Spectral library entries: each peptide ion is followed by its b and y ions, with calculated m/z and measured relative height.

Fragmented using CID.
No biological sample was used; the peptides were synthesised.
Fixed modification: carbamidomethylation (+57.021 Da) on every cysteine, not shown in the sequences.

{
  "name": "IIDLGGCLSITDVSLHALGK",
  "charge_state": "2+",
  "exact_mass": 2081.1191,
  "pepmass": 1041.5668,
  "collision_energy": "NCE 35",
  "x": [317.218, 342.202, 388.255, 455.286, 512.308, 520.790, 525.314, 569.329, 620.848, 638.398, 677.390, 725.430, 729.360, 757.406, 785.917, 814.427, 824.499, 842.444, 870.969, 883.461, 928.483, 929.476, 939.526, 968.514, 985.025, 1042.560, 1143.608, 1153.658, 1240.690, 1258.635, 1353.774, 1357.703, 1444.735, 1513.804, 1557.819, 1570.826, 1627.847, 1694.878, 1740.931, 1765.915, 1855.958, 1878.999, 1936.021],
  "int": [0.03, 0.07, 0.11, 0.02, 0.02, 0.01, 0.24, 0.03, 0.02, 0.21, 0.02, 0.49, 0.13, 0.03, 0.13, 0.21, 0.52, 0.19, 0.52, 0.10, 0.51, 0.21, 0.33, 0.07, 0.12, 0.01, 0.08, 0.56, 1.00, 0.16, 0.36, 0.13, 0.04, 0.12, 0.05, 0.22, 0.35, 0.26, 0.05, 0.18, 0.06, 0.17, 0.03],
  "annotation": ["y3+", "b3+", "y4+", "b4+", "b5+", "y10++", "y5+", "b6+", "y12++", "y6+", "y13++", "y7+", "b7+", "y14++", "y15++", "y16++", "y8+", "b8+", "y17++", "b17++", "y18++", "b9+", "y9+", "b19++", "y19++", "b10+", "b11+", "y11+", "y12+", "b12+", "y13+", "b13+", "b14+", "y14+", "b15+", "y15+", "y16+", "b16+", "y17+", "b17+", "y18+", "b18+", "b19+"]
}

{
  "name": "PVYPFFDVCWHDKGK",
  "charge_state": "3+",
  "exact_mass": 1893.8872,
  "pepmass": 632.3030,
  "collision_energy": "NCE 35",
  "x": [197.128, 332.229, 360.192, 515.250, 584.315, 604.313, 646.298, 719.832, 768.359, 770.394, 782.340, 849.890, 866.408, 899.424, 930.425],
  "int": [0.05, 0.03, 0.06, 0.07, 0.01, 0.02, 0.01, 0.02, 0.66, 0.02, 0.06, 1.00, 0.03, 0.11, 0.01],
  "annotation": ["b2+", "y3+", "b3+", "y8++", "y5+", "b5+", "y10++", "y11++", "y12++", "y6+", "b12++", "y13++", "b7+", "y14++", "y7+"]
}

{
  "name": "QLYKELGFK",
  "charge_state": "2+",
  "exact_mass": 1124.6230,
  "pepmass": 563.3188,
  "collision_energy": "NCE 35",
  "x": [242.150, 294.181, 351.203, 361.216, 388.221, 405.213, 442.747, 464.287, 490.266, 499.289, 533.308, 593.329, 662.351, 721.424, 775.435, 832.456, 884.488, 979.525, 997.572],
  "int": [0.11, 0.09, 0.25, 0.06, 0.04, 0.12, 0.25, 0.66, 0.25, 0.13, 0.05, 0.37, 0.09, 0.34, 0.05, 0.03, 1.00, 0.18, 0.06],
  "annotation": ["b2+", "y2+", "y3+", "y6++", "b6++", "b3+", "y7++", "y4+", "b8++", "y8++", "b4+", "y5+", "b5+", "y6+", "b6+", "b7+", "y7+", "b8+", "y8+"]
}

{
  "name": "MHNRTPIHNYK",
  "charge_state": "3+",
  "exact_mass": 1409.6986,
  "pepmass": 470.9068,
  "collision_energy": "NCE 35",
  "x": [147.113, 212.613, 269.107, 270.129, 281.143, 320.653, 337.685, 383.150, 386.211, 424.219, 425.721, 436.735, 494.251, 514.785, 551.272, 561.278, 571.807, 632.804, 640.298, 771.415],
  "int": [0.03, 0.13, 0.40, 0.03, 0.07, 0.07, 0.03, 1.00, 0.07, 0.07, 0.23, 0.77, 0.07, 0.07, 0.13, 0.10, 0.73, 0.20, 0.43, 0.07],
  "annotation": ["y1+", "y3++", "b2+", "b4++", "y4++", "b5++", "y5++", "b3+", "y6++", "y3+", "b7++", "y7++", "b8++", "y8++", "b9++", "y4+", "y9++", "b10++", "b5+", "y6+"]
}

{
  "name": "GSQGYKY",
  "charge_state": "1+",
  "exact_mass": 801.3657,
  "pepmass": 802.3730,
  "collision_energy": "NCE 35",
  "x": [273.119, 310.176, 330.141, 473.239, 493.204, 530.261, 621.299, 658.320, 745.352],
  "int": [0.07, 0.50, 0.14, 0.17, 1.00, 0.36, 0.29, 0.16, 0.05],
  "annotation": ["b3+", "y2+", "b4+", "y3+", "b5+", "y4+", "b6+", "y5+", "y6+"]
}